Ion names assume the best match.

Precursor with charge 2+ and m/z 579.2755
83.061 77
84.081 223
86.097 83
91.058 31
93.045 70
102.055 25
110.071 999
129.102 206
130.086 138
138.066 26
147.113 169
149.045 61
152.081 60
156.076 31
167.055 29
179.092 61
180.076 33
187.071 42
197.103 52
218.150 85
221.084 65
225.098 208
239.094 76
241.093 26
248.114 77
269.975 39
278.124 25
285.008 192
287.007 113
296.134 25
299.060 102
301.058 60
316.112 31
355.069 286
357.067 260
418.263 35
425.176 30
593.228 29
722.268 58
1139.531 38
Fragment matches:
y1 +K: 147.113
y2 +A: 218.150
y4 +IS: 418.263
b2 +HS: 225.098
b3 +A: 296.134
b4 +E: 425.176
y1-H2O: 129.102
y1-NH3: 130.086
b3-H2O: 278.124
b6-H2O: 593.228
b7-H2O: 722.268
a2: 197.103
EG internal: 187.071
EGE internal: 316.112
Imm-K-NH3: 84.081
Imm-L/I: 86.097
Imm-E: 102.055
Imm-H: 110.071
Proposed sequence: HSAEGEEISAK, probability 99%
Mods: none | Elemental formula: C47H76N14O20 | Mass error: +0.4 ppm | Matched intensity: 58% | Bonds covered: 6 of 10 | From protein: DEAD-box ATP-dependent RNA helicase CshB (cshB, A0A0B6AA89) | Location: 98-108 | Species: Priestia megaterium | Measured neutral mass: 1156.536 Da

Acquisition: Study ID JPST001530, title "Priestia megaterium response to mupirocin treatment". Sampled organism(s): Priestia megaterium NBRC 15308 = ATCC 14581. Sample conditions: strain: NBRC 15308 (ATCC 14581). Digest: trypsin. Mass spectrometer used: Q Exactive.